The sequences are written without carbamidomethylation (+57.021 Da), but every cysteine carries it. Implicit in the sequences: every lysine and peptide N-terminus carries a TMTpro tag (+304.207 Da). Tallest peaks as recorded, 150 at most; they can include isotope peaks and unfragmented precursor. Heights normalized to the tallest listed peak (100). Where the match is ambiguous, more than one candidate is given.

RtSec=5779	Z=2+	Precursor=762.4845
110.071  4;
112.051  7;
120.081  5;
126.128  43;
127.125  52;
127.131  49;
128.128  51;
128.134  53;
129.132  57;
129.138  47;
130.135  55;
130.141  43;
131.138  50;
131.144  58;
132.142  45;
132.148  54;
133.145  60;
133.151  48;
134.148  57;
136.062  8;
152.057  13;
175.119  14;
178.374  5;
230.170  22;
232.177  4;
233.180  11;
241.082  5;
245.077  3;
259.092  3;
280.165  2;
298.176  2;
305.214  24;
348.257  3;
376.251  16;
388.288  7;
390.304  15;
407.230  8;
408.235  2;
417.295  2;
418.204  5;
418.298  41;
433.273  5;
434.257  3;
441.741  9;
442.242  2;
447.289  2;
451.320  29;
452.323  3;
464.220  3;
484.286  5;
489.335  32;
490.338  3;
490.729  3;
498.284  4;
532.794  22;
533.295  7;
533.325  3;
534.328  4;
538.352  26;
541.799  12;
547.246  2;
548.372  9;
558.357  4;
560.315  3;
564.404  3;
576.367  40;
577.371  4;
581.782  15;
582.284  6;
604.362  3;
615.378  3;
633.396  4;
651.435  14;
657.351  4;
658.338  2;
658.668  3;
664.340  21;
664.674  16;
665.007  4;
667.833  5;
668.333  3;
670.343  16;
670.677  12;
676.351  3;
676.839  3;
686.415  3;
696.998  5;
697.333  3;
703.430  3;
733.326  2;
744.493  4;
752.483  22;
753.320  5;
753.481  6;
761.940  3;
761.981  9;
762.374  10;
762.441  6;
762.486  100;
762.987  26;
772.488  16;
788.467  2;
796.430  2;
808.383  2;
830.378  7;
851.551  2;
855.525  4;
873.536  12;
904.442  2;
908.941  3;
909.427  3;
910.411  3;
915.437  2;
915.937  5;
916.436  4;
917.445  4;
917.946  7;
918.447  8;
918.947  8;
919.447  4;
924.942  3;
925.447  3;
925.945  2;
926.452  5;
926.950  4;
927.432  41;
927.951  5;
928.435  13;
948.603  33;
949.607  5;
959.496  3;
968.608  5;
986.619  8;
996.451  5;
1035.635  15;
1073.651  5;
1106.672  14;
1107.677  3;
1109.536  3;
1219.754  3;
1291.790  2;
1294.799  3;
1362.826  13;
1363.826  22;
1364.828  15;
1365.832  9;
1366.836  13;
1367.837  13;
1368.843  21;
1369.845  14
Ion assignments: 762.486 = prec²⁺, 133.145 = tag reporter, 131.144 = tag reporter, 129.132 = tag reporter, 134.148 = tag reporter, 130.135 = tag reporter, 132.148 = tag reporter, 128.134 = tag reporter, 127.125 = tag reporter, 128.128 = tag reporter, 131.138 = tag reporter, 127.131 = tag reporter, 133.151 = tag reporter, 129.138 = tag reporter, 132.142 = tag reporter, 126.128 = tag reporter, 130.141 = tag reporter, 418.298 = b1, 576.367 = b3, 948.603 = y6, 489.335 = b2, 451.320 = y1, 538.352 = y2, 762.987 = prec²⁺ isotope, 305.214 = cleaved tag, 752.483 = y4, 772.488 = b5, 1035.635 = y7, 390.304 = a1, 651.435 = y3, 1106.672 = y8, 873.536 = b6, 548.372 = a3, 986.619 = b7, 753.481 = y4 isotope, 949.607 = y6 isotope, 1073.651 = b8, 968.608 = b7-H2O, 744.493 = a5, 558.357 = b3-H2O, 577.371 = b3 isotope, 855.525 = b6-H2O, 452.323 = y1 isotope, 490.338 = b2 isotope, 1107.677 = y8 isotope, 280.165 = int. PVT-H2O, 298.176 = int. PVT, 851.551 = y5
Sequence: LASPVTLSK, 99%
Elemental formula: C57[13C]14H124N12[15N]4O19
Calculated monoisotopic mass: 1522.9580 Da
Share of listed intensity explained: 66%
Cleavages seen: 8 of 8
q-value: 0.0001
Source protein: Chymotrypsin-like elastase family member 2A (Cela2a, P05208)
Location: 129-137
Taxon: Mus musculus
Neutral mass: 1522.954 Da

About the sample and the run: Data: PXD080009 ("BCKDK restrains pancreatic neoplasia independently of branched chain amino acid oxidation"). Organism(s): Mus musculus. Mouse pancreas tissue from a KRAS G12D PanIN model was analysed to study the role of BCKDK and BCKDH complex loss in pancreatic neoplasia. Phosphopeptides were enriched and quantified with TMT 16-plex labelling. Recorded for this sample: material: pancreas tissue; extract: phosphopeptide enrichment (Fe-NTA). The proteins had been digested by trypsin. Data were collected with HCD fragmentation on Orbitrap Fusion Lumos.